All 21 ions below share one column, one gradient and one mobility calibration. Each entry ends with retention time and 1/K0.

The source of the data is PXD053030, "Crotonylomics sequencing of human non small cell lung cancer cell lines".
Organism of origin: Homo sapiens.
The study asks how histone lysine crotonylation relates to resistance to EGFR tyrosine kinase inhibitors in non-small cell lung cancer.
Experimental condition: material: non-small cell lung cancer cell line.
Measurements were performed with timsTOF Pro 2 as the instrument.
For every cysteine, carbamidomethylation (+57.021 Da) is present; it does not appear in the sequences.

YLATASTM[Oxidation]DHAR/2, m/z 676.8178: 8.6 min, 1/K0 0.980
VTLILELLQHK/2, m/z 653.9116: 53.3 min, 1/K0 0.988
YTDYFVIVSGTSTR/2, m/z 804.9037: 43.9 min, 1/K0 1.078
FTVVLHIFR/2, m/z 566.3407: 45.7 min, 1/K0 0.939
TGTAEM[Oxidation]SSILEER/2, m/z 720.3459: 20.0 min, 1/K0 0.999
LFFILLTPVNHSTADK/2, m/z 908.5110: 54.9 min, 1/K0 1.187
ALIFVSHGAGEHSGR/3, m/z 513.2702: 18.3 min, 1/K0 0.846
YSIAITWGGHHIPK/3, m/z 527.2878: 32.8 min, 1/K0 0.852
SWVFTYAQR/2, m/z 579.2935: 37.9 min, 1/K0 0.900
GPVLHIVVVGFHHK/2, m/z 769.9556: 30.9 min, 1/K0 1.115
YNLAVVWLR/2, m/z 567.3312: 51.7 min, 1/K0 0.905
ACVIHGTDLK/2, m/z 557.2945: 13.3 min, 1/K0 0.912
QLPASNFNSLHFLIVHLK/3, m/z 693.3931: 52.3 min, 1/K0 0.962
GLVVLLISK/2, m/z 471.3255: 48.5 min, 1/K0 0.853
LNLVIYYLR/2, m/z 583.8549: 53.3 min, 1/K0 0.927
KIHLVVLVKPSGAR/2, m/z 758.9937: 23.0 min, 1/K0 1.082
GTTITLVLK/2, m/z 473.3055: 36.1 min, 1/K0 0.838
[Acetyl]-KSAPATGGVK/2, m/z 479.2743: 8.6 min, 1/K0 0.831
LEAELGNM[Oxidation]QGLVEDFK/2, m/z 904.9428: 40.2 min, 1/K0 1.124
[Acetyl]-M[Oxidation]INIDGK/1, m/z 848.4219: 20.0 min, 1/K0 1.323
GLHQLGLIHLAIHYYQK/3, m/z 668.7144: 40.3 min, 1/K0 0.958